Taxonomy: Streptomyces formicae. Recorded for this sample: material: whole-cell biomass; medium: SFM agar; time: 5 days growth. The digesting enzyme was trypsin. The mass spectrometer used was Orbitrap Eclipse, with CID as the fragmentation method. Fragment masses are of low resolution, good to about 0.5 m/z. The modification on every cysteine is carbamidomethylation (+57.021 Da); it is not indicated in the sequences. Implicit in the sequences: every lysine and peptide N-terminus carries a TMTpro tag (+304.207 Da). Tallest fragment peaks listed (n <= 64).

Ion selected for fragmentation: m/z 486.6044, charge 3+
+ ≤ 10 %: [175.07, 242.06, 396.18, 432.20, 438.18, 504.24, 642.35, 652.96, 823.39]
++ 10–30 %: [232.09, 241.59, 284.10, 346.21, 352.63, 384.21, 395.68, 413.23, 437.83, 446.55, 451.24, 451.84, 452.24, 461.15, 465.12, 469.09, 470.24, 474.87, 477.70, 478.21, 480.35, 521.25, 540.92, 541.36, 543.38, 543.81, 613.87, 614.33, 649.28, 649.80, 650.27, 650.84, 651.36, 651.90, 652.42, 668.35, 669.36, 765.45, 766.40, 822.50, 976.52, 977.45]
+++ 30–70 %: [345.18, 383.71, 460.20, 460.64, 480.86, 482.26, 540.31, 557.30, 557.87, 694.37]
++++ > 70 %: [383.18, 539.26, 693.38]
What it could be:
1) FSPGPWHLGR (very strong)
Modifications: only the fixed ones | Chemical formula: C63[13C]7H101N17[15N]2O15 | Theoretical neutral mass: 1456.7900 Da | Mass error: +0.9 ppm | Bond coverage: 9 of 9 | Precursor neutral mass: 1456.791 Da | Order not fixed by the main ion series: none
Annotation: 175.07 is y1 +R | 232.09 is y2 +G | 345.18 is y3 +L | 482.26 is y4 +H | 241.59 is y4 2+ | 668.35 is y5 +W | 765.45 is y6 +P | 383.18 is y6 2+ | 822.50 is y7 +G | 460.20 is y8 2+ +P | 504.24 is y9 2+ +S | 452.24 is b1 +F | 539.26 is b2 +S | 693.38 is b4 +PG | 395.68 is b5 2+ +P | 976.52 is b6 +W | 557.30 is b7 2+ +H | 614.33 is b8 2+ +L | 642.35 is b9 2+ +G | 651.36 is y5-NH3 | 521.25 is b2-H2O | 480.86 is precursor-H2O 3+ | 540.31 is b2 13C | 694.37 is b4 13C | 766.40 is y6 13C | 823.39 is y7 13C | 977.45 is b6 13C